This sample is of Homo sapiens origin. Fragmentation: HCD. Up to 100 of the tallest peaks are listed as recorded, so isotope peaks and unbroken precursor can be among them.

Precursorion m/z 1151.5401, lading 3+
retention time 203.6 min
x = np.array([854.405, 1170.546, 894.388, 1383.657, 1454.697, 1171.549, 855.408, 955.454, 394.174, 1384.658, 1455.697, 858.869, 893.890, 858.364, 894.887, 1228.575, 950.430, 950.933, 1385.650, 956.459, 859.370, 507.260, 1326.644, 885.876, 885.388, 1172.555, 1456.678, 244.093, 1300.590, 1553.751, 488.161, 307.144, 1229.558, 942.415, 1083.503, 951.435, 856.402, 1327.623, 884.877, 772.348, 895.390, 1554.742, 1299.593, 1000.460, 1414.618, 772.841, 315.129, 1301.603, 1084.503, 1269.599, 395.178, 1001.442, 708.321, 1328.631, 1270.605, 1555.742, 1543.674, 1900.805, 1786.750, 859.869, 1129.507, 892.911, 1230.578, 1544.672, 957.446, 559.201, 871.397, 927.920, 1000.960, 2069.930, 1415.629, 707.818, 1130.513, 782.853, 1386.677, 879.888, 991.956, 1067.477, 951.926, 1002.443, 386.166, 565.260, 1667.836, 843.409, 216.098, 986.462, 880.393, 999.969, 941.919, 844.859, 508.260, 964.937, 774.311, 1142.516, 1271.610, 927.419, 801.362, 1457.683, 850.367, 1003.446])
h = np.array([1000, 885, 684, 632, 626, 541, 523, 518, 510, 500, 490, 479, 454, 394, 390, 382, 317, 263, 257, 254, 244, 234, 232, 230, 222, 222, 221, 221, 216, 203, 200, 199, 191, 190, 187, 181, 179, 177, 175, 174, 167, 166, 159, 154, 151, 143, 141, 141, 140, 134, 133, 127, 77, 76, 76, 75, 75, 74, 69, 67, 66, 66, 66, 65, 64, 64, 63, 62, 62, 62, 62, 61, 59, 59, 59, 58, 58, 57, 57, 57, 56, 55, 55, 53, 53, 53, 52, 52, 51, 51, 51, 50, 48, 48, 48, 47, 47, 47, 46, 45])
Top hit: NEAAC[+57.0215]DIARQVADEGDALVAGGVSQTPSYLSC[+57.0215]K (99%)
Mods: carbamidomethylation on C5 and carbamidomethylation on C32
Molecular formula: C142H230N42O54S2
Theoretical neutral mass: 3451.5984 Da
Mass error: +0.0 ppm
Matched intensity: 83%
Protein match: Betaine--homocysteine S-methyltransferase 1 (BHMT, Q93088)
Residues: 100-132
Species: Homo sapiens
Observed mass: 3451.598 Da
Fragment annotation:
216.098  a2
244.093  b2
307.144  y2
315.129  b3
386.166  b4
394.174  y3
395.178  y3 iso1
507.260  y4
508.260  y4 iso1
565.260  b10 2+
707.818  b13 2+
708.321  b13 2+ iso1
772.348  b14 2+
774.311  b7
854.405  y7
855.408  y7 iso1
858.364  b16 2+
858.869  b16 2+ iso1
859.370  b16 2+ iso2
859.869  b16 2+ iso3
884.877  b17-H2O 2+
885.388  b17-NH3 2+
893.890  b17 2+
894.388  b17 2+ iso1
894.887  b17 2+ iso2
895.390  b17 2+ iso3
950.430  b18 2+
950.933  b18 2+ iso1
951.435  b18 2+ iso2
955.454  y8
956.459  y8 iso1
999.969  b19 2+
1001.442  b9
1002.443  b9 iso1
1003.446  b9 iso2
1083.503  y9
1084.503  y9 iso1
1129.507  b10
1130.513  b10 iso1
1170.546  y10
1171.549  y10 iso1
1172.555  y10 iso2
1228.575  b11
1269.599  y11
1270.605  y11 iso1
1271.610  a12
1299.593  b12
1300.590  b12 iso1
1301.603  b12 iso2
1326.644  y12
1383.657  y13
1384.658  y13 iso1
1385.650  y13 iso2
1414.618  b13
1415.629  b13 iso1
1454.697  y14
1455.697  y14 iso1
1543.674  b14
1544.672  b14 iso1
1553.751  y15
1554.742  y15 iso1
1555.742  y15 iso2
1786.750  b17
2069.930  b20